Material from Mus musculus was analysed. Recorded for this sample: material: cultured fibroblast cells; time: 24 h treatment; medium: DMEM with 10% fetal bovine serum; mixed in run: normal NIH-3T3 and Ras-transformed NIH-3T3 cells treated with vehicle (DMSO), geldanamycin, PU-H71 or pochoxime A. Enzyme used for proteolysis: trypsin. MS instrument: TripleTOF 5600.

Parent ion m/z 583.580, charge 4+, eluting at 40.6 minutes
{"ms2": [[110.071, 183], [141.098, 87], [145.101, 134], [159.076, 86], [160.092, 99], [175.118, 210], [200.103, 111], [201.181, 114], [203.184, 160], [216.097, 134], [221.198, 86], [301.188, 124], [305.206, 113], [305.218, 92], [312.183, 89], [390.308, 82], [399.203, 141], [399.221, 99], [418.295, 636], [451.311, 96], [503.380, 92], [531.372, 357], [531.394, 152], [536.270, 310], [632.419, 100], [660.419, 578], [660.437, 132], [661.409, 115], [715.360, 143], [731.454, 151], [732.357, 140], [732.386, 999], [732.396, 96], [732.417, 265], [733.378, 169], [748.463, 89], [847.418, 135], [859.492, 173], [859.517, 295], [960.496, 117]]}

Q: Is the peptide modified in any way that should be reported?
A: Yes, namely an iTRAQ 8-plex tag on the N-terminus.

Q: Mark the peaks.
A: 175.118 is y1 +R | 312.183 is y2 +H | 399.203 is y3 +S | 536.270 is y4 +H | 732.386 is y6 +PV | 847.418 is y7 +D | 960.496 is y8 +I | 418.295 is b1 +[+304.2054]-L | 531.372 is b2 +L | 660.419 is b3 +E | 731.454 is b4 +A | 859.517 is b5 +Q | 715.360 is y6-NH3 | 390.308 is a1 | 503.380 is a2 | 632.419 is a3 | 159.076 is int(TG) | 200.103 is int(AQ) | 216.097 is int(TGG) | 399.221 is int(GIID) | 110.071 is Imm-H

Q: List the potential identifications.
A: [+304.2054]-LLEAQIATGGIIDPVHSHR (0.99)

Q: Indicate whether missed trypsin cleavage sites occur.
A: The peptide contains none.

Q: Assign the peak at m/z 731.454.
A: That's b4 at m/z 731.454, in other words the first 4 residues (LLEA), charge 1+.

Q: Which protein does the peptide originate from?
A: Plectin (Plec, Q9QXS1), residues 2949 to 2967; the same sequence is also encoded elsewhere (other genes: 1).